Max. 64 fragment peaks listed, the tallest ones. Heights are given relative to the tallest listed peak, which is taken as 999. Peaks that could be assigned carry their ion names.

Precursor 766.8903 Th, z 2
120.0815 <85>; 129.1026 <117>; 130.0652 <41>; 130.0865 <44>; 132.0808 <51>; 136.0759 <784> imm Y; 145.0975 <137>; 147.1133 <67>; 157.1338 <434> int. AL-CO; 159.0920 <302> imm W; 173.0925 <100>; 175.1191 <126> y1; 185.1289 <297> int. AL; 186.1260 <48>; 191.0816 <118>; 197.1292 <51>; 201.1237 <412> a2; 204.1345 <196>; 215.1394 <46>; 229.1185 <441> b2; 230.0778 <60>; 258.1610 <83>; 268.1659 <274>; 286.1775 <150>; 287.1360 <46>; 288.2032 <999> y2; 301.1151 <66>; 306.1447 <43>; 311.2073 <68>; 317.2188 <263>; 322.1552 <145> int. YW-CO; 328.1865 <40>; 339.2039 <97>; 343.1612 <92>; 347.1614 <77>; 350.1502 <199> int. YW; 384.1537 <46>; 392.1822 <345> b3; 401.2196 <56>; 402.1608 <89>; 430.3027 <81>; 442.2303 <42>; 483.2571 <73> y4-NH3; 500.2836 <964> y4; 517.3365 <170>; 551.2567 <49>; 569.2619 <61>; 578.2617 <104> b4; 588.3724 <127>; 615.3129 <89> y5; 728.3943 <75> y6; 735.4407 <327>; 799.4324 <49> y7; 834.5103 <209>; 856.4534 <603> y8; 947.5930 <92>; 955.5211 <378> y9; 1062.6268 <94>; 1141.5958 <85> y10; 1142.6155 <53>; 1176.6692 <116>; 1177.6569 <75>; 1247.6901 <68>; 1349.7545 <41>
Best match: DIYWVGALDPDLR
Certainty: secure, 99%
Molecular formula: C71H105N17O21 | Theoretical neutral mass: 1531.7671 Da | Mass error: -0.7 ppm | Explained intensity: 62% | Cleavages seen: 10 of 12 | Neutral mass: 1531.766 Da

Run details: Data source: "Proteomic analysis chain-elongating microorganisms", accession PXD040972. Recorded for this sample: organism: Clostridium kluyveri-dominated enrichment culture; material: cell pellet; medium: mineral medium. Proteins were digested with trypsin. How were the spectra acquired? On Q Exactive, using HCD.